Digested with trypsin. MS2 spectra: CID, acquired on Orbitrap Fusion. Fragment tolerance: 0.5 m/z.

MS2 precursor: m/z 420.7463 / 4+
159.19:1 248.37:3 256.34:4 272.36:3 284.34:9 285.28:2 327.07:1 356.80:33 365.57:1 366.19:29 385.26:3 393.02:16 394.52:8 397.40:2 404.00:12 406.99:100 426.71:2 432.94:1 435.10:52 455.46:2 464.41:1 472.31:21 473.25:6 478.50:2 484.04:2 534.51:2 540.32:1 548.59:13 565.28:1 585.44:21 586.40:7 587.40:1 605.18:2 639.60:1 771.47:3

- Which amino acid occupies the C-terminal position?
  Arginine [R].

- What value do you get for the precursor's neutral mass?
  M = (m/z − 1.00728) × 4 = 1678.956 Da.

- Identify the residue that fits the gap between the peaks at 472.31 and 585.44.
  With a residue mass of 113.08, leucine or isoleucine (L/I) matches the gap of 113.13.

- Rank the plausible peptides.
  [TMT6plex]-ELLEGPEAARLPR
How sure: very high
Close rivals: none in contention

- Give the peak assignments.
  - 406.99: y7 2+
- 435.10: b6 2+
- 366.19: y10 3+
- 585.44: b3
- 472.31: b2
- 548.59: y10 2+
- 404.00: y11 3+
- 586.40: b3 M+1
- 473.25: b2 M+1
- 272.36: y2
- 385.26: y3
- 771.47: b5
- 455.46: y8 2+

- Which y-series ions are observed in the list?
  y2, y3, y7, y8, y10 and y11.

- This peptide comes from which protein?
  LUC7 related protein (PAPYR_3621, A0ABQ8UQB8), residues 872 to 884.

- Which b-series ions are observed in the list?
  b2, b3, b5 and b6.

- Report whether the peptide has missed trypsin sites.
  1 (after R10).